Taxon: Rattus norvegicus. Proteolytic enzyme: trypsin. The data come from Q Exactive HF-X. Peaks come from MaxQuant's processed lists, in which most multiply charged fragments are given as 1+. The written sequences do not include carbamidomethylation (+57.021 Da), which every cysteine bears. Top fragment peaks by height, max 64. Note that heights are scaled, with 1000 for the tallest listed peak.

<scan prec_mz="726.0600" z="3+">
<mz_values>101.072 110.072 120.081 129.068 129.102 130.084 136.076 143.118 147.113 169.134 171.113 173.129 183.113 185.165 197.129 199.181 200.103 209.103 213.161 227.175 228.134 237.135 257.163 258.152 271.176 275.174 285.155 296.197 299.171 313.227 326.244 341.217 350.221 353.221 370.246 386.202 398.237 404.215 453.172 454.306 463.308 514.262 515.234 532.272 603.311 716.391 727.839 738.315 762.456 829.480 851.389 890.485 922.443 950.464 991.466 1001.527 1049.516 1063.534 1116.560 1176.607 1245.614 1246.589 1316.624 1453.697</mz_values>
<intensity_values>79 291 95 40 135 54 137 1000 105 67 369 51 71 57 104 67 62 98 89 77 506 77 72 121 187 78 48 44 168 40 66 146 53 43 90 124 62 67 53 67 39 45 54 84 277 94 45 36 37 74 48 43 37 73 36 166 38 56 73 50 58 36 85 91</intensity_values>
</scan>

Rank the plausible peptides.
GLGAVILVHAEN[Deamidated]GDLIAQEQK (almost certain)

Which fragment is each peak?
y(1) = 147.113, y(2) = 275.174, y(3) = 404.215, y(4) = 532.272, y(5) = 603.311, y(6) = 716.391, y(7) = 829.480, y(9) = 1001.527, y(10) = 1116.560, y(11) = 1245.614, y(12) = 1316.624, y(13) = 1453.697, b(2) = 171.113, b(3) = 228.134, b(4) = 299.171, b(5) = 398.237, y(1)-18 = 129.102, y(2)-18 = 257.163, y(3)-18 = 386.202, y(4)-18 = 514.262, a(2) = 143.118, a(4) = 271.176, a(5) = 370.246, internal-GA = 129.068, internal-VI-28 = 185.165, internal-IL-28 = 199.181, internal-AQ = 200.103, internal-HA = 209.103, internal-VI = 213.161, internal-IL = 227.175, internal-VH = 237.135, internal-VIL = 326.244, internal-LGAV = 341.217, internal-LVH = 350.221, internal-HAEN[Deamidated] = 453.172, imm Q = 101.072, imm H = 110.072

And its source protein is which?
Dihydropyrimidinase-related protein 1 (Crmp1, Q62950), residues 190 to 210.

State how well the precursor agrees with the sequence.
The mass error is +2.1 ppm, as the calculated m/z is 726.0585.

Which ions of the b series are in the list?
b2, b3, b4 and b5.